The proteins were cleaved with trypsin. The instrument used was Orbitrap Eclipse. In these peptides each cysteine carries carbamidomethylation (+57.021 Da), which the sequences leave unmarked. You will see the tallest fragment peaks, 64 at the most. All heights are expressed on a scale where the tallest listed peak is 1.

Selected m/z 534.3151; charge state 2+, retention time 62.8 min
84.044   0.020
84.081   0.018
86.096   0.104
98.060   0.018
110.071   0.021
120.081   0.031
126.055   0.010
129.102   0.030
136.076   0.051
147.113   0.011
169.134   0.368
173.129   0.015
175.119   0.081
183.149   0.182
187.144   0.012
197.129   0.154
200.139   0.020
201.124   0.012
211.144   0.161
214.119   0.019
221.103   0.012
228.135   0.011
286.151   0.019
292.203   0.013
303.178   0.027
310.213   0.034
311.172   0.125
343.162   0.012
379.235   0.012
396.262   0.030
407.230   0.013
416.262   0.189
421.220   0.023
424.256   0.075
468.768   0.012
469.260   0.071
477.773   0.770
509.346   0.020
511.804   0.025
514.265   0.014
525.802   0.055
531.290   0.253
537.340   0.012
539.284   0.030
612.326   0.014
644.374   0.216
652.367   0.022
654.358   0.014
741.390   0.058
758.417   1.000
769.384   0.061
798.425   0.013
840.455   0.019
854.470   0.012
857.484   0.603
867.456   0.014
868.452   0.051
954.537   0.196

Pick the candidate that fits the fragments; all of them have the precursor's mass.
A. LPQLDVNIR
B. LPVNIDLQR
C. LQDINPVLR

Answer: B

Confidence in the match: confident
Peaks accounted for:
* 84.044 = imm(Q-17)
* 86.096 = imm(L/I)
* 169.134 = PV-28 internal
* 175.119 = y1
* 183.149 = a2
* 197.129 = PV internal
* 200.139 = NI-28 internal
* 211.144 = b2
* 214.119 = VN internal
* 228.135 = NI internal
* 286.151 = y2-17
* 292.203 = b3-18
* 303.178 = y2
* 310.213 = b3
* 311.172 = PVN internal
* 343.162 = NID internal
* 396.262 = a4
* 407.230 = b4-17
* 416.262 = y3
* 424.256 = b4
* 468.768 = y8-18^2+
* 469.260 = y8-17^2+
* 477.773 = y8^2+
* 509.346 = a5
* 514.265 = y4-17
* 525.802 = precursor-17^2+
* 531.290 = y4
* 537.340 = b5
* 539.284 = PVNID internal
* 644.374 = y5
* 652.367 = b6
* 741.390 = y6-17
* 758.417 = y6
* 840.455 = y7-17
* 857.484 = y7
* 954.537 = y8